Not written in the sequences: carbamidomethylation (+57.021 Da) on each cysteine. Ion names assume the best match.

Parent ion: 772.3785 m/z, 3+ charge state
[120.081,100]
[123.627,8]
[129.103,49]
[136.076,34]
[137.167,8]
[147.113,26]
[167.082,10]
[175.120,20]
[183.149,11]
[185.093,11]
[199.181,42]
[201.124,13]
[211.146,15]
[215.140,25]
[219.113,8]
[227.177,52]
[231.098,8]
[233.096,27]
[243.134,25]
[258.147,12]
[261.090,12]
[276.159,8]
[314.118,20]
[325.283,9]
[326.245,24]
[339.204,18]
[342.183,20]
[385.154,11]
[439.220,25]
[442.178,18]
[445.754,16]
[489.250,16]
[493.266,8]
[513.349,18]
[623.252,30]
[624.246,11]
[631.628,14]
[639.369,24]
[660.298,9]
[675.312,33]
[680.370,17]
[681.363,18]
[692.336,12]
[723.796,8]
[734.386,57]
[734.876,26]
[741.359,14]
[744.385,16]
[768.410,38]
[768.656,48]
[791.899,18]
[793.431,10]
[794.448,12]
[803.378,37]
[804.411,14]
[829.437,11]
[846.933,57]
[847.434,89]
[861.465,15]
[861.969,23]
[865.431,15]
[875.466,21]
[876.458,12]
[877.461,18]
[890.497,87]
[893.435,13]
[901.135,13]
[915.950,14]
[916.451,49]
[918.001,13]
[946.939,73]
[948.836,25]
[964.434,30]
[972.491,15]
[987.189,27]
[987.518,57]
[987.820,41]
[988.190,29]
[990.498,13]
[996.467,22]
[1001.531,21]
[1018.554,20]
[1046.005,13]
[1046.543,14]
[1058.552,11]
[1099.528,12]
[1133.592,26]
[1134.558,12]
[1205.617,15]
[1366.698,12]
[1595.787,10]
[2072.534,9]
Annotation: {"y1+": 147.113, "y2+": 276.159, "y3+": 439.220, "y5+": 680.370, "y6+": 793.431, "y7+": 890.497, "y7++": 445.754, "y8+": 1018.554, "y9+": 1133.592, "y13+": 1595.787, "y14++": 846.933, "b2+": 261.090, "b6+": 623.252, "b9+": 964.434, "y1-H2O+": 129.103, "y2-H2O+": 258.147, "y8-NH3+": 1001.531, "y12-NH3++": 741.359, "b3-H2O+": 314.118, "b4-H2O+": 385.154, "b5-H2O+": 442.178, "a2+": 233.096, "int. QPI": 339.204, "int. PPF": 342.183, "int. PPFF": 489.250, "int. PPFFAD": 675.312, "immonium F": 120.081, "immonium Y": 136.076, "y14++ iso1": 847.434}
Interpretation: EMAAGYPPFFADQPIQIYEK
Posterior probability: 0.99
Modifications: none | Molecular formula: C109H155N23O31S | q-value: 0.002 | Specificity: one end was not made by the enzyme | Stretches of unproven order: E1-M2, A3-Y6, P8-F9, F10-A11, Q16-I17

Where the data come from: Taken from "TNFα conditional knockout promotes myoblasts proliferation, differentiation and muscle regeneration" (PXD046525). The sample originates from Mus musculus. The sample: material: primary myoblasts; genotype: floxed control (Tnf flox); time: 2 days differentiation; extract: nuclear protein fraction. Digestion: trypsin. Spectra were acquired by HCD fragmentation; the instrument was Orbitrap Exploris 480.